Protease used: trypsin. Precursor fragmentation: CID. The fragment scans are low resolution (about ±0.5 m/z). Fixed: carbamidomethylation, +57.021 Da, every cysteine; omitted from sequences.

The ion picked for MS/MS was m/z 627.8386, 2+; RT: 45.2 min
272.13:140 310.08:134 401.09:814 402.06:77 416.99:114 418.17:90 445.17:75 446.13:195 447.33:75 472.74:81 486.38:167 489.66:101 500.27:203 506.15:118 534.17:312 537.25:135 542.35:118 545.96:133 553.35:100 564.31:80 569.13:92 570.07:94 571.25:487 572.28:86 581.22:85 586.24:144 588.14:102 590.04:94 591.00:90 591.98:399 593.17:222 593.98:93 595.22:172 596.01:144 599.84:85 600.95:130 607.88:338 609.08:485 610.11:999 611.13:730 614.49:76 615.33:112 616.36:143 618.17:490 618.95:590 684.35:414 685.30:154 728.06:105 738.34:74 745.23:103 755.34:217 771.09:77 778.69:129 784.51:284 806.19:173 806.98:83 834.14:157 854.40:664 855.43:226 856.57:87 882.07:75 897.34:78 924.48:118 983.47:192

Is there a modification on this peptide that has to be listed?
Nope.

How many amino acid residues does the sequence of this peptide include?
11 amino acid residues.

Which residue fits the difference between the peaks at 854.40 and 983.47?
The two peaks differ by 129.07; this matches glutamate (E), residue mass 129.04.

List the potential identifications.
AEEQLLAVEPR
Chance of being right: 0.98

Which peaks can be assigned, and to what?
272.13 y2, 401.09 y3, 500.27 y4, 571.25 y5, 684.35 y6, 755.34 b7, 854.40 b8, 983.47 b9, 738.34 b7-NH3, 618.95 prec-H2O 2+, 402.06 y3 isotope, 572.28 y5 isotope, 685.30 y6 isotope, 855.43 b8 isotope

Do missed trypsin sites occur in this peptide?
Missed cleavages: none.

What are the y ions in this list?
y2, y3, y4, y5 and y6.

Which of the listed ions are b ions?
b7, b8 and b9.